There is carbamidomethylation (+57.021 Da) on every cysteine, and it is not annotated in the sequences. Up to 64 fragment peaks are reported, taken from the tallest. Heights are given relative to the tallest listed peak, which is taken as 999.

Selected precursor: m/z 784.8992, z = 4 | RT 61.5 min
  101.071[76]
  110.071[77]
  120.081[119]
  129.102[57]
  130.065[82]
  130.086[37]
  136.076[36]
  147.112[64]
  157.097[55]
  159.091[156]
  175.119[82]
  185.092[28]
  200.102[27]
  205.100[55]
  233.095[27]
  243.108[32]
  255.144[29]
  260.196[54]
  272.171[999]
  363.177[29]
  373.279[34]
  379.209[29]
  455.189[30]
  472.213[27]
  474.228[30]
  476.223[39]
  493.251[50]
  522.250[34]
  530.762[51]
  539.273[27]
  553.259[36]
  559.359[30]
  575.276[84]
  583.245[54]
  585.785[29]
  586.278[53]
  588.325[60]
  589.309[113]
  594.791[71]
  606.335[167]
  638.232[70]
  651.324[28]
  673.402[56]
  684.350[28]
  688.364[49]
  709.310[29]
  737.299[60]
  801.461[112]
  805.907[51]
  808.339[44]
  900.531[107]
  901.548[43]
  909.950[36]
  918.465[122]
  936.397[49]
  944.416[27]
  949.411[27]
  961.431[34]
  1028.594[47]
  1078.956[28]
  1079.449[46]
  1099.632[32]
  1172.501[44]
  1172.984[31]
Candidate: QLHNIPENNQIPQHCDVAQVQNWLLK
Reliability: very strong
PTMs: only the fixed ones | Chemical formula: C137H214N42O41S | Matched intensity: 50% | Bonds covered: 16 of 25 | Protein: Fibrous sheath-interacting protein 2 (FSIP2, Q5CZC0) | Residues: 165-190 | Organism: Homo sapiens | Neutral mass: 3135.568 Da | Residues the ladder does not order: Q1-H3, P6-N9, P12-Q13, H14-V17
Annotated peaks: 147.11 y(1); 260.20 y(2); 373.28 y(3); 559.36 y(4); 673.40 y(5); 801.46 y(6); 900.53 y(7); 1028.59 y(8); 1099.63 y(9); 805.91 y(13)^2; 918.47 y(15)^2; 379.21 b(3); 493.25 b(4); 606.34 b(5); 530.76 b(9)^2; 594.79 b(10)^2; 129.10 y(1)-H2O; 130.09 y(1)-NH3; 909.95 y(15)-NH3^2; 476.22 b(4)-NH3; 588.33 b(5)-H2O; 589.31 b(5)-NH3; 522.25 b(9)-NH3^2; 585.79 b(10)-H2O^2; 586.28 b(10)-NH3^2; 961.43 b(16)-NH3^2; 101.07 a(1); 200.10 int. AQ; 243.11 int. NQ; 363.18 int. PQH; 455.19 int. PENN; 583.25 int. PENNQ; 638.23 int. PQHCD; 737.30 int. PQHCDV; 110.07 imm. H; 159.09 imm. W

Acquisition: The sample originates from Homo sapiens. Sample details: material: ejaculated spermatozoa. Digestion enzyme: trypsin. Method used for fragmentation: HCD.